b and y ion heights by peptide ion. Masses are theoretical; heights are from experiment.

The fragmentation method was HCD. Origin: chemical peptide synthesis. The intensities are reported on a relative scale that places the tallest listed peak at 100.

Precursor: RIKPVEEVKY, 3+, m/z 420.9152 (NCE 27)
{182.081, 100} "y(1)";
{199.647, 1} "b(3)²⁺";
{248.174, 25} "b(4)²⁺";
{270.192, 11} "b(2)";
{297.708, 26} "b(5)²⁺";
{310.176, 29} "y(2)";
{362.229, 10} "b(6)²⁺";
{398.287, 58} "b(3)";
{409.245, 22} "y(3)";
{426.751, 55} "b(7)²⁺";
{432.229, 16} "y(7)²⁺";
{476.285, 46} "b(8)²⁺";
{495.340, 1} "b(4)";
{538.287, 10} "y(4)";
{540.332, 32} "b(9)²⁺";
{594.409, 8} "b(5)";
{667.330, 28} "y(5)";
{723.451, 8} "b(6)";
{766.398, 6} "y(6)";
{852.494, 22} "b(7)";
{863.451, 3} "y(7)";
{951.562, 26} "b(8)"

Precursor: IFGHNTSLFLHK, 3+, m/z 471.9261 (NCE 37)
{147.113, 29} "y(1)";
{261.160, 7} "b(2)";
{284.172, 100} "y(2)";
{397.256, 30} "y(3)";
{544.324, 29} "y(4)";
{548.799, 16} "y(9)²⁺";
{569.283, 7} "b(5)";
{577.309, 6} "y(10)²⁺";
{657.408, 10} "y(5)";
{744.440, 16} "y(6)";
{845.488, 19} "y(7)";
{870.447, 14} "b(8)";
{959.531, 30} "y(8)";
{1017.515, 5} "b(9)"

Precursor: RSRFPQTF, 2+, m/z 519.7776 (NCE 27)
{166.086, 100} "y(1)";
{267.134, 93} "y(2)";
{322.685, 21} "b(5)²⁺";
{386.714, 52} "b(6)²⁺";
{400.242, 33} "b(3)";
{437.238, 71} "b(7)²⁺";
{492.245, 88} "y(4)";
{547.310, 32} "b(4)";
{639.314, 38} "y(5)";
{882.447, 46} "y(7)"

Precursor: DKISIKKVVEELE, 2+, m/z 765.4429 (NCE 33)
{148.060, 63} "y(1)";
{244.129, 100} "b(2)";
{261.145, 81} "y(2)";
{357.213, 77} "b(3)";
{390.187, 6} "y(3)";
{444.245, 26} "b(4)";
{456.797, 4} "b(8)²⁺";
{506.332, 10} "b(9)²⁺";
{519.230, 8} "y(4)";
{557.329, 18} "b(5)";
{570.853, 14} "b(10)²⁺";
{635.374, 47} "b(11)²⁺";
{643.882, 7} "y(11)²⁺";
{685.424, 13} "b(6)";
{691.916, 32} "b(12)²⁺";
{707.929, 8} "y(12)²⁺";
{813.519, 10} "b(7)";
{845.461, 13} "y(7)";
{912.588, 21} "b(8)";
{973.556, 18} "y(8)";
{1011.656, 21} "b(9)";
{1086.641, 9} "y(9)";
{1140.699, 15} "b(10)";
{1173.672, 27} "y(10)";
{1269.741, 13} "b(11)";
{1286.757, 8} "y(11)"

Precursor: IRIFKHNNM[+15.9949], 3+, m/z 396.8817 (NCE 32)
{166.053, 100} "y(1)";
{270.192, 95} "b(2)";
{280.096, 10} "y(2)";
{383.277, 59} "b(3)";
{398.253, 17} "b(6)²⁺";
{455.275, 74} "b(7)²⁺";
{512.296, 27} "b(8)²⁺";
{530.345, 51} "b(4)";
{658.440, 88} "b(5)";
{795.499, 10} "b(6)"